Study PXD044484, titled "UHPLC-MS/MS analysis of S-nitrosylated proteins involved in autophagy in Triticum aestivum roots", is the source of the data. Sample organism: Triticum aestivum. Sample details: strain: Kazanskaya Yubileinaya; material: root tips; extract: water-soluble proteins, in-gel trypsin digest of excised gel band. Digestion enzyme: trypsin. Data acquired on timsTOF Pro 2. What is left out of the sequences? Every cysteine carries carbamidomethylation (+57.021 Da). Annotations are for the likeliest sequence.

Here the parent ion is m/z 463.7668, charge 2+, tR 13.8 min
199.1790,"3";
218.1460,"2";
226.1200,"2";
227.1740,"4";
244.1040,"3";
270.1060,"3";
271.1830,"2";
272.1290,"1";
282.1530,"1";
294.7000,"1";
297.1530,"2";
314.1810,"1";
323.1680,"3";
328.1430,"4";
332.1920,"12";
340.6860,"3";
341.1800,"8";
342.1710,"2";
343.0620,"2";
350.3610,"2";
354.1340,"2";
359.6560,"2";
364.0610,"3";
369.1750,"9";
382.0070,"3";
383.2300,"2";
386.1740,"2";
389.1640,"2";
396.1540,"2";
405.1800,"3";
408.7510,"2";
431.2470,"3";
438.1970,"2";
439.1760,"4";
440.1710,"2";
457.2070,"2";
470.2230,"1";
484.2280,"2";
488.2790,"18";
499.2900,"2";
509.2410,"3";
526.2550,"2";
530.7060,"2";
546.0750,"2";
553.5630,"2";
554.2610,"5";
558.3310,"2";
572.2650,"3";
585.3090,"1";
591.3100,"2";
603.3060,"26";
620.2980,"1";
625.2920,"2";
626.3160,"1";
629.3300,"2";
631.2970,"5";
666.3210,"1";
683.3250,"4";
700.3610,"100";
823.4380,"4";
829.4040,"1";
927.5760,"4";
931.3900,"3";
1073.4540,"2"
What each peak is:
m/z 199.1790: a2
m/z 218.1460: y2
m/z 227.1740: b2
m/z 270.1060: int(PDG)
m/z 314.1810: y3-H2O
m/z 332.1920: y3
m/z 342.1710: y7-NH3++
m/z 369.1750: int(PDGV)
m/z 488.2790: y5
m/z 603.3060: y6
m/z 683.3250: y7-NH3
m/z 700.3610: y7
First choice: ILPDGVNAK
Confidence: high
Competing matches: none found
Mods: none
Elemental formula: C41H71N11O13
Monoisotopic mass: 925.5233 Da
Precursor error: -4.6 ppm
Matched intensity: 60%